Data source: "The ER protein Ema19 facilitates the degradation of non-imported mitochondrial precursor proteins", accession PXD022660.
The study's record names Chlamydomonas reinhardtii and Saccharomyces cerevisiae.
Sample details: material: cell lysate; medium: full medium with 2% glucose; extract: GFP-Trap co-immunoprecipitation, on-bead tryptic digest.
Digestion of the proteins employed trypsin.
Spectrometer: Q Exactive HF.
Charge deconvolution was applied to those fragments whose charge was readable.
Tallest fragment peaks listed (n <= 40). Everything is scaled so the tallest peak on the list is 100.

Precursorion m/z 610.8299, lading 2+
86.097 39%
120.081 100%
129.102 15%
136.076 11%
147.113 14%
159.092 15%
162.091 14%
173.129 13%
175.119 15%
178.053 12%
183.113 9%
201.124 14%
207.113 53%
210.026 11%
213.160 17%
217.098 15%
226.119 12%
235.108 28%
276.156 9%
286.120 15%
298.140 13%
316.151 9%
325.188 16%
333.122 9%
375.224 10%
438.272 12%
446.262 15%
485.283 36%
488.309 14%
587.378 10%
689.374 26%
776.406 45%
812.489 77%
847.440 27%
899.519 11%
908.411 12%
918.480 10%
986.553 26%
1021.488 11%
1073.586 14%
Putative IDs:
1. FSSSPQVLVEK, 0.99
Elemental formula: C55H89N13O18; Calculated monoisotopic mass: 1219.6449 Da; Mass error: +0.3 ppm; Explained intensity: 59%; Bond coverage: 9 of 10; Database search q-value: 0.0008; Measured neutral mass: 1219.645 Da; Termini: one end was not made by the enzyme; Order not shown by the fragments: P5-Q6
Marked peaks: immonium F (120.081) | y7 (812.489) | a2 (207.113) | immonium L/I (86.097) | b2 (235.108) | y9 (986.553) | internal-VL (213.160) | internal-PQV (325.188) | y1-H2O (129.102) | b2-H2O (217.098) | y4 (488.309) | y10 (1073.586) | y1 (147.113) | internal-PQ (226.119) | internal-PQVL (438.272) | y8 (899.519) | y5 (587.378) | y3 (375.224) | y2 (276.156)